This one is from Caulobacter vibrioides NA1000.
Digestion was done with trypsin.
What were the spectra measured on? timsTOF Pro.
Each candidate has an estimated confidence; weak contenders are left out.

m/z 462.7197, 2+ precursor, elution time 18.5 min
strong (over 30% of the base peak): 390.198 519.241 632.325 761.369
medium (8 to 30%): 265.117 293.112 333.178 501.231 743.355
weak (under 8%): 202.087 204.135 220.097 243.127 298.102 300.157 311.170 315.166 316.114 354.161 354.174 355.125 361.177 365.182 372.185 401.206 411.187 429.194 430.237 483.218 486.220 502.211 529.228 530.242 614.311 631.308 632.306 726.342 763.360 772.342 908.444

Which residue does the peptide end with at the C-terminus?
K (lysine).

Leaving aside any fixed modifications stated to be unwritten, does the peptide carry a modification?
The answer is no.

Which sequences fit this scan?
{"YELEGEGK": "99%"}

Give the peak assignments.
y2	204.135
a2	265.117
b2	293.112
EGE-H2O internal	298.102
LEG internal	300.157
y3-H2O	315.166
EGE internal	316.114
y3	333.178
y4-H2O	372.185
y4	390.198
y5-H2O	501.231
y5-NH3	502.211
y5	519.241
y6-H2O	614.311
y6	632.325
y7-H2O	743.355
y7	761.369

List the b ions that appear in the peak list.
b2.